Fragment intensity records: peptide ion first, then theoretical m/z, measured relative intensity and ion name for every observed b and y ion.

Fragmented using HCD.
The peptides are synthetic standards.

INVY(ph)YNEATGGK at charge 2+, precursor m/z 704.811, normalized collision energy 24
1295.530|8 <y(11)>, 1181.487|65 <y(10)>, 1148.466|2 <b(9)>, 1082.419|85 <y(9)>
1047.418|3 <b(8)>, 976.381|4 <b(7)>, 847.339|2 <b(6)>, 839.389|48 <y(8)>
733.296|5 <b(5)>, 676.326|19 <y(7)>, 648.269|63 <y(11)^2>, 591.247|100 <y(10)^2>
570.232|17 <b(4)>, 562.283|7 <y(6)>, 433.241|13 <y(5)>, 362.203|14 <y(4)>
327.203|25 <b(3)>, 261.156|14 <y(3)>, 228.134|88 <b(2)>, 204.134|4 <y(2)>
147.113|3 <y(1)>

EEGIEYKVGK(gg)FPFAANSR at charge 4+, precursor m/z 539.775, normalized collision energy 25
909.458|10 <y(8)>, 864.447|14 <y(14)^2>, 855.430|3 <b(14)^2>, 799.926|9 <y(13)^2>
762.389|74 <y(7)>, 718.394|9 <y(12)^2>, 676.350|5 <y(17)^3>, 665.337|29 <y(6)>
654.346|13 <y(11)^2>, 633.336|25 <y(16)^3>, 632.316|5 <b(16)^3>, 614.328|5 <y(15)^3>
604.812|16 <y(10)^2>, 576.634|37 <y(14)^3>, 576.301|8 <y(9)^2>, 570.623|29 <b(14)^3>
533.619|19 <y(13)^3>, 518.268|100 <y(5)>, 455.233|12 <y(8)^2>, 447.231|71 <y(4)>
381.698|56 <y(7)^2>, 376.194|37 <y(3)>, 262.151|9 <y(2)>, 259.638|8 <y(5)^2>
259.092|8 <b(2)>, 224.119|6 <y(4)^2>

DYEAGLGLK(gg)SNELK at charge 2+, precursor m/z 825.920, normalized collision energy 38
1372.743|3 <y(12)>, 1243.700|15 <y(11)>, 1172.663|25 <y(10)>, 1115.642|10 <y(9)>
1002.558|55 <y(8)>, 945.536|16 <y(7)>, 832.452|39 <y(6)>, 706.304|3 <b(7)>
649.283|1 <b(6)>, 590.314|73 <y(5)>, 558.325|2 <y(9)^2>, 536.199|15 <b(5)>
503.282|22 <y(4)>, 501.783|3 <y(8)^2>, 479.177|6 <b(4)>, 473.272|3 <y(7)^2>
408.140|46 <b(3)>, 389.239|7 <y(3)>, 279.098|100 <b(2)>, 260.197|26 <y(2)>
147.113|20 <y(1)>

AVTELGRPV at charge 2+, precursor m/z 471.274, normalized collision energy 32
771.436|100 <y(7)>, 727.410|10 <b(7)>, 670.388|29 <y(6)>, 541.346|79 <y(5)>
428.262|51 <y(4)>, 401.203|4 <b(4)>, 272.160|7 <b(3)>, 215.139|24 <y(2)>
171.113|26 <b(2)>, 118.086|8 <y(1)>

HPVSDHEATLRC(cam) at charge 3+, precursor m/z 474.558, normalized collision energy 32
1187.547|3 <y(10)>, 1088.479|18 <y(9)>, 1001.447|4 <y(8)>, 886.420|15 <y(7)>
749.361|52 <y(6)>, 673.305|10 <b(6)>, 642.804|82 <y(11)^2>, 622.313|4 <b(11)^2>
620.318|100 <y(5)>, 594.277|28 <y(10)^2>, 549.281|48 <y(4)>, 544.743|38 <y(9)^2>
536.246|53 <b(5)>, 501.227|8 <y(8)^2>, 487.720|2 <b(9)^2>, 448.234|17 <y(3)>
443.714|30 <y(7)^2>, 437.196|7 <b(8)^2>, 421.219|6 <b(4)>, 401.678|26 <b(7)^2>
337.156|49 <b(6)^2>, 335.150|13 <y(2)>, 334.187|2 <b(3)>, 275.144|1 <y(4)^2>
268.627|5 <b(5)^2>, 235.119|27 <b(2)>, 179.048|10 <y(1)>

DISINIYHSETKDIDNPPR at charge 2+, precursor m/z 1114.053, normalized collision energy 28
1571.745|12 <y(13)>, 1408.682|25 <y(12)>, 1271.623|38 <y(11)>, 1056.540|38 <y(18)^2>
999.998|25 <y(17)^2>, 956.484|25 <b(8)>, 899.940|25 <y(15)^2>, 786.376|12 <y(13)^2>
711.378|25 <y(6)>, 656.361|25 <b(6)>, 483.267|100 <y(4)>, 369.224|25 <y(3)>

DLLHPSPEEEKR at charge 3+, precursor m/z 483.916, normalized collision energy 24
971.479|20 <y(8)>, 889.441|7 <b(8)>, 874.427|3 <y(7)>, 787.394|13 <y(6)>
690.342|3 <y(5)>, 663.346|10 <b(6)>, 611.315|33 <y(10)^2>, 561.299|10 <y(4)>
554.773|57 <y(9)^2>, 486.243|100 <y(8)^2>, 479.261|20 <b(4)>, 437.717|3 <y(7)^2>
432.257|7 <y(3)>, 394.201|23 <y(6)^2>, 342.202|3 <b(3)>, 303.214|7 <y(2)>
281.153|3 <y(4)^2>, 229.118|27 <b(2)>, 216.632|3 <y(3)^2>, 175.119|3 <y(1)>

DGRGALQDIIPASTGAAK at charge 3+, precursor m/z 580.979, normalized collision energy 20
1043.573|1 <y(11)>, 1039.553|17 <b(10)>, 926.469|31 <b(9)>, 815.462|10 <y(9)>
813.385|16 <b(8)>, 702.378|100 <y(8)>, 698.358|2 <b(7)>, 605.325|2 <y(7)>
570.299|1 <b(6)>, 534.288|2 <y(6)>, 520.280|27 <b(10)^2>, 463.738|48 <b(9)^2>
408.235|7 <y(9)^2>, 407.196|15 <b(8)^2>, 351.693|51 <y(8)^2>, 349.683|1 <b(7)^2>

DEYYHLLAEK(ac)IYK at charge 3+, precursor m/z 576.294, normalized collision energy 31
1156.672|14 <y(9)>, 1134.510|2 <b(9)>, 1019.614|58 <y(8)>, 1005.468|3 <b(8)>
934.430|6 <b(7)>, 906.529|76 <y(7)>, 821.346|18 <b(6)>, 806.424|6 <y(12)^2>
793.445|83 <y(6)>, 741.903|80 <y(11)^2>, 722.408|33 <y(5)>, 708.262|15 <b(5)>
660.372|35 <y(10)^2>, 593.366|30 <y(4)>, 578.840|100 <y(9)^2>, 423.260|16 <y(3)>
411.177|3 <b(6)^2>, 408.140|4 <b(3)>, 397.226|4 <y(6)^2>, 354.635|4 <b(5)^2>
310.176|37 <y(2)>, 245.077|53 <b(2)>, 147.113|16 <y(1)>

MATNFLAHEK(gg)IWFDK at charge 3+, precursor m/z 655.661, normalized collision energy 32
1287.648|37 <y(9)>, 1216.611|35 <y(8)>, 1079.552|23 <y(7)>, 950.509|22 <y(6)>
917.468|71 <y(14)^2>, 881.949|100 <y(13)^2>, 831.425|56 <y(12)^2>, 774.404|49 <y(11)^2>
708.372|36 <y(5)>, 700.870|41 <y(10)^2>, 644.328|33 <y(9)^2>, 608.809|52 <y(8)^2>
595.287|73 <y(4)>, 409.208|58 <y(3)>, 304.133|16 <b(3)>, 262.140|53 <y(2)>
203.085|81 <b(2)>, 147.113|82 <y(1)>

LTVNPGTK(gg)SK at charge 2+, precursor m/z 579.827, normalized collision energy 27
1045.564|5 <y(9)>, 944.516|24 <y(8)>, 925.510|1 <b(8)>, 845.448|44 <y(7)>
731.405|100 <y(6)>, 634.352|8 <y(5)>, 577.330|4 <y(4)>, 523.285|20 <y(9)^2>
476.283|3 <y(3)>, 472.762|8 <y(8)^2>, 428.250|15 <b(4)>, 423.227|12 <y(7)^2>
366.206|14 <y(6)^2>, 234.145|3 <y(2)>, 215.139|20 <b(2)>, 147.113|1 <y(1)>

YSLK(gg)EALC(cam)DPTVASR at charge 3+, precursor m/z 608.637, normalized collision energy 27
1218.578|4 <y(11)>, 1194.546|10 <b(9)>, 1089.536|4 <y(10)>, 1079.519|5 <b(8)>
1018.499|5 <y(9)>, 919.488|24 <b(7)>, 905.415|35 <y(8)>, 830.920|8 <y(14)^2>
806.404|24 <b(6)>, 787.404|16 <y(13)^2>, 745.384|36 <y(7)>, 735.367|8 <b(5)>
730.862|10 <y(12)^2>, 630.357|100 <y(6)>, 609.793|2 <y(11)^2>, 606.325|6 <b(4)>
597.777|4 <b(9)^2>, 533.304|16 <y(5)>, 509.753|4 <y(9)^2>, 460.248|6 <b(7)^2>
453.211|9 <y(8)^2>, 432.257|15 <y(4)>, 373.196|5 <y(7)^2>, 333.188|13 <y(3)>
315.682|46 <y(6)^2>, 262.151|5 <y(2)>, 251.103|14 <b(2)>, 175.119|3 <y(1)>